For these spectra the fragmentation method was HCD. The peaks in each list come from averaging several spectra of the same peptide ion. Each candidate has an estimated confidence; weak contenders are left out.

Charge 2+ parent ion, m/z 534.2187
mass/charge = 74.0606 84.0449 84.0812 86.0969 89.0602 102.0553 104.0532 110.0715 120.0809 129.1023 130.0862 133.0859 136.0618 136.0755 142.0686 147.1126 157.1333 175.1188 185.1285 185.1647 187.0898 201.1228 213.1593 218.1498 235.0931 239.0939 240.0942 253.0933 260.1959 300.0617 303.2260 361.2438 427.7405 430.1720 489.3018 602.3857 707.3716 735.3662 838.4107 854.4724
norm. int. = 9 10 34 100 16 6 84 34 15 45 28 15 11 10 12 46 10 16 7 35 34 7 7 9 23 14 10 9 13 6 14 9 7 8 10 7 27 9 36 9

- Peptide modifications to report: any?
  Reportable modification: yes; phosphorylation on S3.

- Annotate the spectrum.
  147.11: y1 +K; 260.20: y2 +L; 361.24: y3 +T; 129.10: y1-H2O; 130.09: y1-NH3; 707.37: y6-H3PO4; 838.41: y7-H3PO4; 235.09: a2; 74.06: T immonium; 84.08: K-NH3 immonium; 86.10: L/I immonium; 104.05: M immonium; 136.08: Y immonium

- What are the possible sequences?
  - MMS(+79.97)NYTLK | near certain

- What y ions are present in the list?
  y1, y2 and y3.

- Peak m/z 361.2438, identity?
  It is y3 at m/z 361.2438: the last 3 residues (TLK), charge 1+.

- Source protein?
  Uncharacterized HTH-type transcriptional regulator YciT (yciT, P76034), residues 66 to 73.